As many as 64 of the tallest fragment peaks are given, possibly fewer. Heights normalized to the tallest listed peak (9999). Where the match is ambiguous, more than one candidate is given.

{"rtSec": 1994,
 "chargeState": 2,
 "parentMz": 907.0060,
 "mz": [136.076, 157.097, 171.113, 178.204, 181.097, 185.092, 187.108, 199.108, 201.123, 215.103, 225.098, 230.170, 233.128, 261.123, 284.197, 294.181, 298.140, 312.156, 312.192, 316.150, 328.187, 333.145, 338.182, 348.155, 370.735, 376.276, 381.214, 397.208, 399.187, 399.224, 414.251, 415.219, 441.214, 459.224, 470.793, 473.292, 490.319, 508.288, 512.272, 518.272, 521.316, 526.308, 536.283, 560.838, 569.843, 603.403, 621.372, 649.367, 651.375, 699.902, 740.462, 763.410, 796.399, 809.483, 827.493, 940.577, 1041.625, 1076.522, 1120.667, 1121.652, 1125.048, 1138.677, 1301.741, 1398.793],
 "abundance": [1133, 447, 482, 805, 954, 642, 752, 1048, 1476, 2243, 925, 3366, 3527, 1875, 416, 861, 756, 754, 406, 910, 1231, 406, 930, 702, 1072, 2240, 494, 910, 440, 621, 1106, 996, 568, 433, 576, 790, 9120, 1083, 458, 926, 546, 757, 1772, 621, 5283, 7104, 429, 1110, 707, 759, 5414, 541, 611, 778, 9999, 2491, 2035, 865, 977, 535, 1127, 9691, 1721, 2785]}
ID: VDLSPYPTISHINK[+229.1629]
Est. probability: 0.99
Chemical formula: C80[13C]4H134N19[15N]O24
Mass error: -0.5 ppm
Protein's organism: Mus musculus
Observed mass: 1811.997 Da
Annotation: 136.076 [imm(Y)] | 157.097 [int SP-CO] | 171.113 [int PT-CO] | 181.097 [int PT-H2O] | 185.092 [int SP] | 187.108 [a2] | 199.108 [int PT] | 201.123 [int LS] | 215.103 [b2] | 225.098 [int SH] | 230.170 [whole tag] | 233.128 [int PY-CO] | 261.123 [int PY] | 294.181 [int PTI-H2O] | 298.140 [int DLS-H2O] | 312.192 [int PTI] | 316.150 [int DLS] | 328.187 [b3] | 338.182 [int ISH] | 348.155 [int SPY] | 376.276 [y1] | 397.208 [b4-H2O] | 399.224 [int PTIS] | 415.219 [b4] | 459.224 [int PYPT] | 473.292 [y2-NH3] | 490.319 [y2] | 512.272 [b5] | 521.316 [y7++] | 536.283 [int PTISH] | 560.838 [y8-H2O++] | 569.843 [y8++] | 603.403 [y3] | 649.367 [int PTISHI] | 651.375 [y9++] | 699.902 [y10++] | 740.462 [y4] | 809.483 [y5-H2O] | 827.493 [y5] | 940.577 [y6] | 1041.625 [y7] | 1120.667 [y8-H2O] | 1121.652 [y8-NH3] | 1138.677 [y8] | 1301.741 [y9] | 1398.793 [y10]

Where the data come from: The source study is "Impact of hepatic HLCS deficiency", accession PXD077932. Organism: Mus musculus. Protein digestion was performed with trypsin. Precursors were fragmented using HCD; instrument: Orbitrap Fusion Lumos.